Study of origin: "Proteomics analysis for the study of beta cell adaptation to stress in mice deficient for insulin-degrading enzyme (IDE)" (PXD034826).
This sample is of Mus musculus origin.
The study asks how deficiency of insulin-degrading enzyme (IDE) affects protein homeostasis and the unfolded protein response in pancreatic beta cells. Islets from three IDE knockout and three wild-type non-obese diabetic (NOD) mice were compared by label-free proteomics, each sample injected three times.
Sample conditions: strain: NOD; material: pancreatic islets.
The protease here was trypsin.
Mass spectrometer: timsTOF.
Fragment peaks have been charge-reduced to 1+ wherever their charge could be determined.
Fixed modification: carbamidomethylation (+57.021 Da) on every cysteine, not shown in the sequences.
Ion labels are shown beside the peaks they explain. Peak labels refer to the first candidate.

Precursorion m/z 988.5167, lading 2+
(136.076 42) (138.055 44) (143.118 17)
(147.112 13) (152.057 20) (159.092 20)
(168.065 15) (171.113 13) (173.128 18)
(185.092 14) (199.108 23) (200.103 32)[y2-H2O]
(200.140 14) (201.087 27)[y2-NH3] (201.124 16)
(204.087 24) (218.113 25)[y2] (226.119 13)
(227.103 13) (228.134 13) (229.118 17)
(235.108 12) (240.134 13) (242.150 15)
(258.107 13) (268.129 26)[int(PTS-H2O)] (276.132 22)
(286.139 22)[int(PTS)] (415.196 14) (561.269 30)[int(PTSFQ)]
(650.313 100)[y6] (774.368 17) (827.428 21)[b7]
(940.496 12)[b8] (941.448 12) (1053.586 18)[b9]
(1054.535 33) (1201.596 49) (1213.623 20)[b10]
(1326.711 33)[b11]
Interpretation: VKQENLDLICIPTSFQA, probability 85%
Bonds covered: 6 of 16
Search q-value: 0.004
Protein match: Ribose-5-phosphate isomerase (Rpia, P47968)
Residues: 112-128
Organism: Mus musculus
Neutral mass: 1975.019 Da
Cleavage: one end was not made by the enzyme
Stretches of unproven order: V1-D7, P12-F15, Q16-A17